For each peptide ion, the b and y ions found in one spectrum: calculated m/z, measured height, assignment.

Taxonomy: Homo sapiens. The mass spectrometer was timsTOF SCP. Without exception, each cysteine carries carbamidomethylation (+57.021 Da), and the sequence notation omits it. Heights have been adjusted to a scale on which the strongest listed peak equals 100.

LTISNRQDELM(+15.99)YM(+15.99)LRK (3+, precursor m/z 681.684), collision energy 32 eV
215.139 50 b(2)
328.223 12 b(3)
529.267 29 b(9)^2
529.298 16 b(5)
558.283 34 y(8)^2
858.414 100 y(13)^2
873.432 33 y(6)
914.956 84 y(14)^2
965.480 29 y(15)^2
1057.527 16 b(9)

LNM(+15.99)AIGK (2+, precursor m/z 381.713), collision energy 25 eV
228.134 22 b(2)
317.218 60 y(3)
446.207 36 b(4)
535.291 53 y(5)
649.334 100 y(6)

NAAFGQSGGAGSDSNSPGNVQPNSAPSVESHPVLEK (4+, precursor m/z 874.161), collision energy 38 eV
257.124 92 b(3)
404.193 50 b(4)
461.214 76 b(5)
589.273 77 b(6)
611.327 79 y(11)^2
676.305 70 b(7)
690.362 71 y(13)^2
795.910 87 y(15)^2
809.452 34 y(7)
859.939 51 y(16)^2
861.385 46 b(10)
918.406 62 b(11)
966.495 100 y(18)^2
995.005 47 y(19)^2
1043.532 57 y(20)^2
1087.048 76 y(21)^2
1221.647 18 y(11)

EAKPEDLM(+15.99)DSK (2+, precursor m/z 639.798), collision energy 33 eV
234.145 67 y(2)
329.182 84 b(3)
426.235 88 b(4)
496.207 41 y(4)
609.291 58 y(5)
670.304 23 b(6)
724.318 64 y(6)
783.388 100 b(7)
853.361 89 y(7)
930.424 43 b(8)
950.414 69 y(8)
1045.451 47 b(9)
1078.509 32 y(9)
1132.483 62 b(10)

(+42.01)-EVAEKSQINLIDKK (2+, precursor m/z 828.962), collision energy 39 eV
390.235 72 y(3)
503.319 100 y(4)
616.403 57 y(5)
730.446 59 y(6)
927.478 58 b(8)
1041.521 14 b(9)
1154.605 14 b(10)

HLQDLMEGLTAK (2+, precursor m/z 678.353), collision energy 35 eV
251.150 40 b(2)
379.209 52 b(3)
494.236 83 b(4)
607.320 66 b(5)
618.346 67 y(6)
738.360 59 b(6)
749.386 27 y(7)
867.403 32 b(7)
924.424 60 b(8)
977.497 76 y(9)
1037.508 8 b(9)
1105.556 32 y(10)
1209.593 100 b(11)

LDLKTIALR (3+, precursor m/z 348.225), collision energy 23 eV
288.203 34 y(2)
359.240 31 y(3)
571.345 34 b(5)
573.372 48 y(5)
684.429 49 b(6)
701.467 100 y(6)